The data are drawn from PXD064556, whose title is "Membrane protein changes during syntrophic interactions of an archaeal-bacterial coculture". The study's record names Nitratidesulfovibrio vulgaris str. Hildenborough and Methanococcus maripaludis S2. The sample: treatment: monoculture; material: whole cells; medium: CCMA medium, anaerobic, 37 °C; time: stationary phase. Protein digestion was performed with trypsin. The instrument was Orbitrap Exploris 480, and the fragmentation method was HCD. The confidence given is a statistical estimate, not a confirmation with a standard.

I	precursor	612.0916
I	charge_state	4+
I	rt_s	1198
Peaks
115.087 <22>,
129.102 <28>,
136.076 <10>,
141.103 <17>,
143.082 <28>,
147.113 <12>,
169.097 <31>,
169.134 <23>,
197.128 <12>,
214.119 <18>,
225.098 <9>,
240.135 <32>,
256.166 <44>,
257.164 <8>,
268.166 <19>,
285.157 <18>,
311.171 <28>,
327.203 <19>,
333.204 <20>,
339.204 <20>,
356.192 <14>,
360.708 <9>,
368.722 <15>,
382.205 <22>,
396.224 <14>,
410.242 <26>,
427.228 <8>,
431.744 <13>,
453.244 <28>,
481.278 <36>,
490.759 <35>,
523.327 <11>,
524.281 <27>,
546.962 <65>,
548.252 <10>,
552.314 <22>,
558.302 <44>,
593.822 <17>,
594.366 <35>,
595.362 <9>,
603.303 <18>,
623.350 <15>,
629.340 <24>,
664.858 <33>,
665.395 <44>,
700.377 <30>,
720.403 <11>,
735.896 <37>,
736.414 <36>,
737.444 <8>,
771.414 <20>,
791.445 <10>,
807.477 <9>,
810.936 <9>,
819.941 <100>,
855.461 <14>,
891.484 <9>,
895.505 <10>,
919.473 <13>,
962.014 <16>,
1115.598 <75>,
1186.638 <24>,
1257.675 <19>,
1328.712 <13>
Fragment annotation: y1+ +K 147.113, y7+ 919.473, y9+ +PV 1115.598, y9++ 558.302, y10+ +A 1186.638, y10++ 593.822, y11+ +A 1257.675, y11++ 629.340, y12+ +A 1328.712, y12++ 664.858, y13++ +A 700.377, y14++ +A 735.896, y15++ +A 771.414, y16++ +P 819.941, y16+++ 546.962, y17++ +A 855.461, y20++ +AAA 962.014, b2+ +AA 143.082, b3+ +I 256.166, b4+ +A 327.203, b6+ +PV 523.327, b7+ +A 594.366, b8+ +A 665.395, b10+ +AA 807.477, y1-H2O+ 129.102, y16-H2O++ 810.936, a2+ 115.087, internal AP-CO 141.103, internal AP 169.097, internal PV-CO 169.134, internal PV 197.128, internal AAA 214.119, internal AAP 240.135, internal APV 268.166, internal AAAA 285.157, internal AAAP 311.171, internal APVA 339.204, internal PVAAA 410.242, internal PAAAAA 453.244, internal PVAAAA 481.278
Best candidate: AAIAPVAAAAPAAAAAAPVEEKKEEK [confident, 99%]
PTMs: none | Formula: C108H181N29O35 | Calculated mass: 2444.3275 Da | Error: +4.0 ppm | Explained intensity: 75% | Bonds covered: 17 of 25 | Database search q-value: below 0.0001 | Protein match: Large ribosomal subunit protein P1 (P1, Q6M0L2) | Residues: 57-82 | Organism: Methanococcus maripaludis | Neutral mass: 2444.337 Da | Order not fixed by the main ion series: P5-V6, P18-V19, E20-E25